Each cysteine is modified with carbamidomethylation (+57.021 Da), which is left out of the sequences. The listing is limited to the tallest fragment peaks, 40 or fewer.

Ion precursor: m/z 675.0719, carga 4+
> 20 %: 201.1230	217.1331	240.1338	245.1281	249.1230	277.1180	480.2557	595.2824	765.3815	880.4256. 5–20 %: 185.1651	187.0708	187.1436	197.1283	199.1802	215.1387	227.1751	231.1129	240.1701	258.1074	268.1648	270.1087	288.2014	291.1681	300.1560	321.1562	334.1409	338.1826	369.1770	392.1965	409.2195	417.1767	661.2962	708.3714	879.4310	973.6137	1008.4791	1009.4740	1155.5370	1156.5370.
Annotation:
y2 +YR	338.1826
y3 +A	409.2195
y4 +A	480.2557
y5 +D	595.2824
y6 +I	708.3714
y7 +G	765.3815
y8 +N	879.4310
y9 +E	1008.4791
y10 +F	1155.5370
b8	1009.4740
b9 +F	1156.5370
y2-NH3	321.1562
y3-NH3	392.1965
b2-NH3	268.1648
int. AD	187.0708
int. TV	201.1230
int. FP-CO	217.1331
int. FP	245.1281
int. FE-CO	249.1230
int. DAA	258.1074
int. FE	277.1180
int. IAD	300.1560
int. FEG	334.1409
Matches:
1. K[Carbamyl]IADM[Oxidation]FPFFEGTVFENGIDAAYR (toss-up)
2. [Carbamyl]-KIADM[Oxidation]FPFFEGTVFENGIDAAYR (long shot)
Precursor neutral mass: 2696.258 Da

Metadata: The proteins underwent trypsin digestion. Fragmentation type: HCD.